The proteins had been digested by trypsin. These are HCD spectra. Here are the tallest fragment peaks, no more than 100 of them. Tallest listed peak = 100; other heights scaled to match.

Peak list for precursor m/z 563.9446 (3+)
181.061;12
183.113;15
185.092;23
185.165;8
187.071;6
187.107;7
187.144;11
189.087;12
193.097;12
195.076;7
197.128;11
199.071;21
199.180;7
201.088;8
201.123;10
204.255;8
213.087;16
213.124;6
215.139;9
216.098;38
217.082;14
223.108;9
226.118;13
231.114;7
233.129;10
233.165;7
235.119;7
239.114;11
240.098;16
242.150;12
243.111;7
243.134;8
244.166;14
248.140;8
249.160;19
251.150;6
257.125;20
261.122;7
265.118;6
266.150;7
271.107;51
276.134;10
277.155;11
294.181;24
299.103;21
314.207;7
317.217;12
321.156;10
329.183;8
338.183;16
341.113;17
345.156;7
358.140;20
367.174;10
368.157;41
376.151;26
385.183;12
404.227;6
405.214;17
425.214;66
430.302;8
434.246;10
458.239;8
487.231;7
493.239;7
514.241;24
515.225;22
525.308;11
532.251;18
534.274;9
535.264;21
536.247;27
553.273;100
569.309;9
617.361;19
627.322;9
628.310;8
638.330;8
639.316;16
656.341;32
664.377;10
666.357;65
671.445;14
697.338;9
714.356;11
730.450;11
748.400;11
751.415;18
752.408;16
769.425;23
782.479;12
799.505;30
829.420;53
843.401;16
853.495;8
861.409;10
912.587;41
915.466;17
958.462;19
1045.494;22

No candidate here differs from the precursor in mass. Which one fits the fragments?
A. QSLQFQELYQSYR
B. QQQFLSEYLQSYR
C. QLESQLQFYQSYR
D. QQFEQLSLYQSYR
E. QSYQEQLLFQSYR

B, i.e. QQQFLSEYLQSYR. The number of matched b and y ions is 8 for A, 11 for B, 4 for C, 6 for D and 5 for E.

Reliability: firm, 99%
Peak assignments: b2-H2O at 239.114, b2-NH3 at 240.098, b2 at 257.125, y2-NH3 at 321.156, y2 at 338.183, b3-H2O at 367.174, b3-NH3 at 368.157, b3 at 385.183, int YLQ at 405.214, y3 at 425.214, b4-H2O at 514.241, b4-NH3 at 515.225, b4 at 532.251, y4-H2O at 535.264, y4-NH3 at 536.247, y4 at 553.273, b5-H2O at 627.322, b5-NH3 at 628.310, y5 at 666.357, b6-H2O at 714.356, y6 at 829.420, b7-H2O at 843.401, b7 at 861.409, y7 at 958.462, y8 at 1045.494
Probable second peptide in the scan: SQIQQLLGIK [z=2] - b2 at 216.098, y3 at 317.217, b3 at 329.183, y4 at 430.302, y6 at 671.445, y7 at 799.505, y8 at 912.587